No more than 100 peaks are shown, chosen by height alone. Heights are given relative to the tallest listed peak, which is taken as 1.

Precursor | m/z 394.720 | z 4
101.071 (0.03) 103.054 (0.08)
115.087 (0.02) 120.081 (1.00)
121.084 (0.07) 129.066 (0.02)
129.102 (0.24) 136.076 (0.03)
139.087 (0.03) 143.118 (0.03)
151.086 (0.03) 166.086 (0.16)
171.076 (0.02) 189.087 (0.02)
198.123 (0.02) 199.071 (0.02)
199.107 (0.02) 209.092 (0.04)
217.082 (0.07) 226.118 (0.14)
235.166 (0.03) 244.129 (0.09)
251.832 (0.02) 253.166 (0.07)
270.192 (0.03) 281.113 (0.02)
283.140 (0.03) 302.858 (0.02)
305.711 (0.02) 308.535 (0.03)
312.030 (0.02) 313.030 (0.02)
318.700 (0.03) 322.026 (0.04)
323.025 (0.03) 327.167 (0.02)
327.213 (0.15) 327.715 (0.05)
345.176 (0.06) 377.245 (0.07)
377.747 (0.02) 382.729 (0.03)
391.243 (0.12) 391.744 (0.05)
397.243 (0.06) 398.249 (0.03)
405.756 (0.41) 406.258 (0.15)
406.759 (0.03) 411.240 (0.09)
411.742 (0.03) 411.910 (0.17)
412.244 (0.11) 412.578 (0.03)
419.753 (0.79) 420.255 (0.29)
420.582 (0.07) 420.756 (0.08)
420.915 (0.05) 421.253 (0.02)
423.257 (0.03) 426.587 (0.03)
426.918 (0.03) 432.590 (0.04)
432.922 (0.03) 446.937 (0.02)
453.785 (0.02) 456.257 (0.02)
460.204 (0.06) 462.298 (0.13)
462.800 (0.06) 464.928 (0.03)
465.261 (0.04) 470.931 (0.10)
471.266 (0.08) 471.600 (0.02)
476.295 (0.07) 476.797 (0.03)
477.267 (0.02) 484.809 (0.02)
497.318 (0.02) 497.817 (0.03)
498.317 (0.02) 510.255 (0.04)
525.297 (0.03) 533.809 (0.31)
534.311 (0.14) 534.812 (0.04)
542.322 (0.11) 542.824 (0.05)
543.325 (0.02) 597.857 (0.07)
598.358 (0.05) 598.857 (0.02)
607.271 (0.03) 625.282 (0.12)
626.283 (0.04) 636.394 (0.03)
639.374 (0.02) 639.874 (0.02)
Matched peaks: [(166.086, "y1"), (281.113, "y2"), (510.255, "y4"), (625.282, "y5"), (270.192, "b2"), (497.318, "b4"), (327.213, "b5++"), (391.243, "b6++"), (419.753, "b7++"), (476.295, "b8++"), (533.809, "b9++"), (597.857, "b10++"), (432.590, "b11+++"), (470.931, "b12+++"), (607.271, "y5-H2O"), (253.166, "b2-NH3"), (636.394, "b5-NH3"), (318.700, "b5-NH3++"), (382.729, "b6-NH3++"), (411.240, "b7-NH3++"), (525.297, "b9-NH3++"), (639.374, "b11-H2O++"), (189.087, "int. TD-CO"), (199.071, "int. TD-H2O"), (217.082, "int. TD"), (244.129, "int. DK"), (327.167, "int. DKT-H2O"), (345.176, "int. DKT"), (460.204, "int. DKTD"), (101.071, "imm Q"), (120.081, "imm F"), (121.084, "imm F iso1"), (327.715, "b5++ iso1"), (391.744, "b6++ iso1"), (411.742, "b7-NH3++ iso1"), (420.255, "b7++ iso1"), (420.756, "b7++ iso2"), (432.922, "b11+++ iso1"), (471.266, "b12+++ iso1"), (471.600, "b12+++ iso2"), (476.797, "b8++ iso1"), (534.311, "b9++ iso1"), (534.812, "b9++ iso2"), (598.358, "b10++ iso1"), (598.857, "b10++ iso2"), (626.283, "y5 iso1"), (639.874, "b11-H2O++ iso1")]
Candidate sequences:
- IRQVRQGLDKTDF, probability 99%
Modifications: none
Monoisotopic mass: 1574.8529 Da
Backbone bonds with an ion: 10 of 12

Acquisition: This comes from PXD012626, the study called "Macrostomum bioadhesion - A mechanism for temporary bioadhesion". In terms of species, the sample is from Macrostomum lignano. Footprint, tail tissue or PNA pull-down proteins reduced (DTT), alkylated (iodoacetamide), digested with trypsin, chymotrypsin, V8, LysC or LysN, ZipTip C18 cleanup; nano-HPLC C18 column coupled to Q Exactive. The digestion used chymotrypsin. Acquisition: HCD on Q Exactive.